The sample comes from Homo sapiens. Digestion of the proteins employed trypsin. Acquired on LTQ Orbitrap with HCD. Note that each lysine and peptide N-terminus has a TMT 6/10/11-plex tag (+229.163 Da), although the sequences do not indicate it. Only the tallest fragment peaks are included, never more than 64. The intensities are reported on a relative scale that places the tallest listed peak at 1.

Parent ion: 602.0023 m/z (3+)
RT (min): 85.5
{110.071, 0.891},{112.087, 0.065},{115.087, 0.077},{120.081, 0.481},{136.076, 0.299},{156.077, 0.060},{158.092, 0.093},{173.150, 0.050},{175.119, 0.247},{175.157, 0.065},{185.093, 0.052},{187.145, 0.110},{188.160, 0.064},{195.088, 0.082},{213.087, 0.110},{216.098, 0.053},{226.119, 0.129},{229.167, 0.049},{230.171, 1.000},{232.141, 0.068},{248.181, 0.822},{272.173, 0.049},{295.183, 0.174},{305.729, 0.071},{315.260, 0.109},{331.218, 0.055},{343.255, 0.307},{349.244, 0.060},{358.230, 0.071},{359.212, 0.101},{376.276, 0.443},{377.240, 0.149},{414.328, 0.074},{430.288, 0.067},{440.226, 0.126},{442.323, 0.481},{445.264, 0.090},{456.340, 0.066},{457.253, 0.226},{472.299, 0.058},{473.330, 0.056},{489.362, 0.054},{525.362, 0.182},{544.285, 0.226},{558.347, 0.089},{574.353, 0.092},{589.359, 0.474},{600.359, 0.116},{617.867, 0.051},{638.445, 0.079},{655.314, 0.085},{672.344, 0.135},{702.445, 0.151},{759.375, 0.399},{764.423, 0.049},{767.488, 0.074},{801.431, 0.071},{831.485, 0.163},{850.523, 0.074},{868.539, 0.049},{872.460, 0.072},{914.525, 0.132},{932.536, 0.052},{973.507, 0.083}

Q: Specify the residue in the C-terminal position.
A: The residue is arginine (R).

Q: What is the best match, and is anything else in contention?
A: LVM[Oxidation]LETLSQSPQGR, firm

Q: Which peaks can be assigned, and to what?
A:
  112.087 Imm-R-NH3
  158.092 y1-NH3
  175.119 y1
  230.171 tag ion
  232.141 y2
  315.260 a1
  343.255 b1
  414.328 a2
  440.226 y4-NH3
  442.323 b2
  457.253 y4
  525.362 b3-CH4SO
  544.285 y5
  589.359 b3
  638.445 b4-CH4SO
  655.314 y6-NH3
  672.344 y6
  702.445 b4
  759.375 y7
  767.488 b5-CH4SO
  831.485 b5
  868.539 b6-CH4SO
  872.460 y8
  914.525 b6-H2O
  932.536 b6
  973.507 y9

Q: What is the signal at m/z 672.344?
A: The ion observed at m/z 672.344 is y6. It represents the last 6 residues (QSPQGR), charge 1+.

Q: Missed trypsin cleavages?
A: There are none.

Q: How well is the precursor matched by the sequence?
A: From the calculated m/z, 601.9994, an error of +4.8 ppm follows.